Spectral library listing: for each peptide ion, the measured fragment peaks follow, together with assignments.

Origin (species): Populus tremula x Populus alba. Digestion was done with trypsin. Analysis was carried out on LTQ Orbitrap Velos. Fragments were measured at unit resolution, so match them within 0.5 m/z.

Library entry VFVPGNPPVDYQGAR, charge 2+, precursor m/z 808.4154
269.1	1	?
502.0	3	y9^2
564.4	2	?
580.2	2	?
594.4	2	y5
597.3	7	b6-NH3
614.4	6	b6
626.1	2	?
636.0	100	y12^2
636.9	7	?
654.7	2	?
684.1	3	?
685.6	17	y13^2
711.5	3	b7
719.7	3	?
748.8	4	?
767.4	13	?
769.3	3	?
775.0	8	?
784.7	3	?
792.9	3	?
818.2	5	?
841.5	3	?
842.6	2	?
854.6	2	?
858.6	6	?
859.5	2	?
898.9	8	?
899.9	2	?
908.9	2	?
914.5	2	?
932.2	7	?
935.5	5	?
939.7	9	?
968.6	4	?
972.7	6	?
1002.6	22	y9
1003.6	13	y9 13C
1022.7	8	b10
1023.6	1	b10 13C
1071.3	3	?
1091.0	2	?
1116.9	1	?
1144.2	2	?
1173.6	3	y11
1193.3	2	?
1270.7	13	y12
1271.8	6	y12 13C
1272.8	1	?
ID confidence: confident

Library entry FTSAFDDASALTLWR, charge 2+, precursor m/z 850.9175
300.1	9	?
361.3	32	y2
379.2	12	a4
474.3	13	y3
526.3	10	a5
564.3	18	?
575.3	100	y4
576.4	22	y4 13C
648.3	11	?
651.4	11	b6-H2O
664.0	10	?
669.4	19	b6
679.3	13	?
688.5	33	y5
700.6	14	?
718.3	24	?
727.3	25	?
759.4	71	y6
760.6	30	y6 13C
766.3	17	b7-H2O
770.2	17	?
814.8	35	?
819.7	17	?
824.2	24	?
828.6	16	?
832.3	35	?
833.2	87	?
837.4	25	b8-H2O
839.4	24	?
916.7	10	?
917.6	38	y8
918.6	21	y8 13C
922.6	17	?
924.6	10	?
937.6	10	?
942.5	15	b9
983.9	12	?
1007.6	12	?
1013.6	22	b10
1014.8	16	?
1032.7	25	y9
1033.7	10	y9 13C
1055.3	14	?
1069.6	13	?
1074.9	9	?
1108.6	37	b11-H2O
1126.6	30	b11
1127.6	33	?
1128.6	19	?
1147.7	63	y10
1148.7	51	y10 13C
1149.8	11	?
1209.7	11	b12-H2O
1227.8	13	b12
1229.5	9	?
1294.7	57	y11
1295.7	26	y11 13C
1323.7	11	?
1340.8	15	b13
1365.8	12	y12
1366.8	12	y12 13C
1452.8	20	y13
1454.0	12	?
1509.7	10	?
ID confidence: confident

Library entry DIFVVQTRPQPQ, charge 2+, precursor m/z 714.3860
227.1	4	y2-NH3
244.1	39	y2
245.2	7	?
285.3	4	?
300.5	4	?
360.4	3	?
373.0	4	?
376.1	18	b3
395.2	4	?
399.1	4	?
413.2	4	?
429.1	10	?
461.3	6	?
468.7	15	?
469.3	35	y4
470.4	11	y4 13C
475.3	23	b4
477.2	7	y8^2
495.1	7	?
557.5	12	?
574.4	26	b5
600.4	21	y10^2
625.2	34	y5
626.1	18	y5 13C
655.4	16	?
656.5	19	?
671.2	25	?
678.0	21	?
678.8	32	?
685.3	17	b6-NH3
719.7	17	?
726.3	34	y6
727.5	14	y6 13C
743.4	9	?
746.4	4	?
785.6	7	b7-H2O
786.5	6	?
800.7	5	?
803.5	10	b7
804.6	10	?
836.2	9	?
852.4	6	?
854.6	47	y7
855.5	22	y7 13C
860.5	9	?
881.2	5	?
888.0	5	?
935.5	8	y8-H2O
953.6	25	y8
954.7	23	?
955.7	14	?
959.6	100	b8
960.7	37	b8 13C
961.7	9	?
979.4	9	?
1025.7	4	?
1052.8	8	?
1087.5	4	?
1166.8	7	b10-H2O
1184.7	36	b10
1185.7	27	b10 13C
1186.8	11	?
1283.8	7	?
1311.8	6	?
ID confidence: confident

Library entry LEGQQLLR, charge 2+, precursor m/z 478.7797
169.1	1	?
175.1	7	y1
185.2	3	?
215.2	20	a2
216.3	1	?
234.0	1	?
237.2	1	?
243.1	23	b2
244.1	5	?
288.3	9	y2
289.2	1	?
306.8	1	?
310.0	1	?
322.4	3	?
325.5	2	?
349.1	2	?
401.4	7	y3
402.4	4	?
447.0	11	?
452.0	49	?
460.1	9	?
461.0	32	?
461.8	12	?
469.0	9	?
470.0	42	prec-H2O^2
470.8	13	?
529.5	12	y4
530.4	4	y4 13C
539.3	2	b5-NH3
548.2	2	?
556.4	3	b5
563.1	3	?
599.1	3	?
603.1	2	?
616.7	3	?
617.8	3	?
651.6	3	?
652.3	2	b6-NH3
657.5	2	y5
669.5	6	b6
697.5	2	y6-NH3
714.5	100	y6
715.5	39	y6 13C
716.5	7	?
729.4	5	?
738.5	4	?
765.5	1	b7-NH3
782.6	5	b7
783.6	4	?
826.5	2	y7-NH3
843.5	5	y7
844.6	3	y7 13C
853.7	1	?
854.6	1	?
884.6	2	?
ID confidence: confident